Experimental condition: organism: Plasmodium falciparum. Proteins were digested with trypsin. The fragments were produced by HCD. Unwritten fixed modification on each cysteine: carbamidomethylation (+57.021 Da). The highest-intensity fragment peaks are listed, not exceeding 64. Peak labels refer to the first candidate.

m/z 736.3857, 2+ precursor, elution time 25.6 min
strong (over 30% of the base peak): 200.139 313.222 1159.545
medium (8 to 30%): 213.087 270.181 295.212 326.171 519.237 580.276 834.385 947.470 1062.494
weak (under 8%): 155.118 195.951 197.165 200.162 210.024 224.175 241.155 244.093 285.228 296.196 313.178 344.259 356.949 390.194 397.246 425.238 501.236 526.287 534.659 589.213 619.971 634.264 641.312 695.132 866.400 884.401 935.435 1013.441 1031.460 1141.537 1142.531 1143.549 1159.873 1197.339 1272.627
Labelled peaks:
390.19	y(3)
519.24	y(4)
634.26	y(5)
834.39	y(7)
947.47	y(8)
1062.49	y(9)
1159.55	y(10)
580.28	y(10)^2+
1272.63	y(11)
200.14	b(2)
313.22	b(3)
501.24	y(4)-H2O
1141.54	y(10)-H2O
1142.53	y(10)-NH3
295.21	b(3)-H2O
296.20	b(3)-NH3
285.23	a(3)
213.09	int PD
244.09	int EN
326.17	int IPD
425.24	int PDLV
526.29	int PDLVT
641.31	int PDLVTD
Sequence: AKIPDLVTDENEK, 99%
Modifications: none; Molecular formula: C63H106N16O24; Precursor error: +0.2 ppm; Intensity explained: 79%; Cleavages seen: 8 of 12; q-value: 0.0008; Order not fixed by the main ion series: A1-K2, V7-T8, N11-K13